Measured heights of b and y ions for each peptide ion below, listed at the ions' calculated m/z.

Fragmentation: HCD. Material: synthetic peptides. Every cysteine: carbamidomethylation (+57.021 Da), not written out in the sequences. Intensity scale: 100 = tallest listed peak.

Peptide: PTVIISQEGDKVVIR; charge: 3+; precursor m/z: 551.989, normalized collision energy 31
- 175.119 (Intensität 18) = y1
- 199.108 (Intensität 46) = b2
- 288.203 (Intensität 6) = y2
- 298.176 (Intensität 27) = b3
- 307.721 (Intensität 4) = y5++
- 387.271 (Intensität 14) = y3
- 393.745 (Intensität 5) = y7++
- 411.260 (Intensität 19) = b4
- 458.267 (Intensität 5) = y8++
- 486.340 (Intensität 15) = y4
- 522.296 (Intensität 10) = y9++
- 524.344 (Intensität 4) = b5
- 565.812 (Intensität 86) = y10++
- 614.435 (Intensität 18) = y5
- 622.354 (Intensität 100) = y11++
- 678.896 (Intensität 81) = y12++
- 728.430 (Intensität 77) = y13++
- 778.954 (Intensität 54) = y14++
- 786.483 (Intensität 31) = y7
- 915.526 (Intensität 25) = y8
- 1043.584 (Intensität 13) = y9
- 1130.616 (Intensität 42) = y10
- 1243.700 (Intensität 17) = y11
- 1356.785 (Intensität 3) = y12

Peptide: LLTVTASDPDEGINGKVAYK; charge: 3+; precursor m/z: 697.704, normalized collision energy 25
- 147.113 (Intensität 2) = y1
- 227.175 (Intensität 34) = b2
- 310.176 (Intensität 2) = y2
- 328.223 (Intensität 18) = b3
- 381.213 (Intensität 3) = y3
- 427.292 (Intensität 4) = b4
- 475.277 (Intensität 1) = y9++
- 480.282 (Intensität 2) = y4
- 528.339 (Intensität 3) = b5
- 539.798 (Intensität 2) = y10++
- 599.376 (Intensität 1) = b6
- 645.838 (Intensität 26) = y12++
- 665.398 (Intensität 1) = y6
- 703.352 (Intensität 7) = y13++
- 746.868 (Intensität 25) = y14++
- 779.441 (Intensität 3) = y7
- 782.386 (Intensität 33) = y15++
- 832.910 (Intensität 100) = y16++
- 882.444 (Intensität 29) = y17++
- 932.968 (Intensität 80) = y18++
- 949.547 (Intensität 3) = y9
- 989.510 (Intensität 3) = y19++
- 1078.589 (Intensität 1) = y10
- 1290.669 (Intensität 8) = y12

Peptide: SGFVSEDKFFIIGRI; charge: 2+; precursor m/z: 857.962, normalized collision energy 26
- 292.129 (Intensität 92) = b3
- 345.224 (Intensität 55) = y3
- 391.198 (Intensität 31) = b4
- 458.309 (Intensität 48) = y4
- 571.393 (Intensität 26) = y5
- 662.867 (Intensität 69) = y11++
- 712.401 (Intensität 59) = y12++
- 718.461 (Intensität 34) = y6
- 792.414 (Intensität 54) = b14++
- 865.529 (Intensität 65) = y7
- 993.624 (Intensität 49) = y8
- 997.463 (Intensität 17) = b9
- 1108.651 (Intensität 49) = y9
- 1144.531 (Intensität 24) = b10
- 1237.694 (Intensität 22) = y10
- 1257.615 (Intensität 25) = b11
- 1324.726 (Intensität 100) = y11
- 1370.699 (Intensität 20) = b12